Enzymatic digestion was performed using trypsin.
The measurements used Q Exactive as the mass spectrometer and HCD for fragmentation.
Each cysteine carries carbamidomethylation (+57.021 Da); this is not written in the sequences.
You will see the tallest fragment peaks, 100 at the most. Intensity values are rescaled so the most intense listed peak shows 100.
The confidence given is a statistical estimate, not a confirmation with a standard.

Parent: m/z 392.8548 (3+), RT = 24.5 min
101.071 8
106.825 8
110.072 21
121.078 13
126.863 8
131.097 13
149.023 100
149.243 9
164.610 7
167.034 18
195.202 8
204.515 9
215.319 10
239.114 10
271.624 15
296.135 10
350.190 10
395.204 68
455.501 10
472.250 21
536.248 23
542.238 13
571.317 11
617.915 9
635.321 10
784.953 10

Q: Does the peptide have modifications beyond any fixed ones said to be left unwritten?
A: Yes, it is modified: oxidation on M5 and oxidation on M8.

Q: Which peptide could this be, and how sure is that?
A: HTGVM(+15.99)VGM(+15.99)GQK (prob. 99%)

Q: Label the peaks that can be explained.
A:
* 536.25 = y5
* 635.32 = y6
* 239.11 = b2
* 296.14 = b3
* 395.20 = b4
* 542.24 = b5
* 271.62 = b5++
* 472.25 = y5-CH4SO
* 571.32 = y6-CH4SO
* 101.07 = immonium Q
* 110.07 = immonium H

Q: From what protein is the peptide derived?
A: Actin 3 (Act3, Q6TYS1), residues 43 to 53; it is shared, with other genes numbering 6.

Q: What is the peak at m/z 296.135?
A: Identity of m/z 296.135: b3 - the first 3 residues (HTG), charge 1+.

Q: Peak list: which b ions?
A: b2, b3, b4 and b5.